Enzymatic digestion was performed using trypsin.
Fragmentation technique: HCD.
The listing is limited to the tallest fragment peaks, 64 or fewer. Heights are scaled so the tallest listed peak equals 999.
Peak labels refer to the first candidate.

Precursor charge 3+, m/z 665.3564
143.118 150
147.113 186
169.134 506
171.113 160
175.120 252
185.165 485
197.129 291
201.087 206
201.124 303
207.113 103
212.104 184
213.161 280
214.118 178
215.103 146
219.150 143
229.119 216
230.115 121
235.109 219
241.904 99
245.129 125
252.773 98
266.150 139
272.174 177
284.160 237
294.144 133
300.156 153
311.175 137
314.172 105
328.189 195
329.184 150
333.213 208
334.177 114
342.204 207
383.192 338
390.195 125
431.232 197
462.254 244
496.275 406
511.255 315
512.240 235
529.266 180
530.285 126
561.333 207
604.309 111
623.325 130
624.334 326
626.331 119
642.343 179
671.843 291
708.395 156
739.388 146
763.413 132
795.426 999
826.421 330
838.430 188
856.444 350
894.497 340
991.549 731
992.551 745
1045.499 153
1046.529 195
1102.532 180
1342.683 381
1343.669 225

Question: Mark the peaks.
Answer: 147.113 = y1 +K, 333.213 = y3 +SV, 462.254 = y4 +E, 561.333 = y5 +V, 708.395 = y6 +F, 795.426 = y7 +S, 894.497 = y8 +V, 991.549 = y9 +P, 496.275 = y9²⁺, 230.115 = b2 +QT, 329.184 = b3 +V, 529.266 = b5 +AE, 642.343 = b6 +L, 856.444 = b8 +VD, 212.104 = b2-H2O, 311.175 = b3-H2O, 383.192 = b4-NH3, 511.255 = b5-H2O, 512.240 = b5-NH3, 624.334 = b6-H2O, 838.430 = b8-H2O, 143.118 = internal VA-CO, 169.134 = internal PV-CO, 171.113 = internal VA, 185.165 = internal LV-CO, 197.129 = internal PV, 201.087 = internal AE, 201.124 = internal TV, 207.113 = internal SF-CO, 213.161 = internal LV, 215.103 = internal VD, 229.119 = internal VE, 235.109 = internal SF, 245.129 = internal FP, 266.150 = internal PVS-H2O, 284.160 = internal PVS, 300.156 = internal VAE, 314.172 = internal AEL, 328.189 = internal LVD, 334.177 = internal VSF, 342.204 = internal ELV, 431.232 = internal FPVS, 992.551 = y9 iso1

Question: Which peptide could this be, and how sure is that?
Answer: QTVAELVDFPVSFVESVK - very high, 99%

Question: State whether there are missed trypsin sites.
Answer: Zero.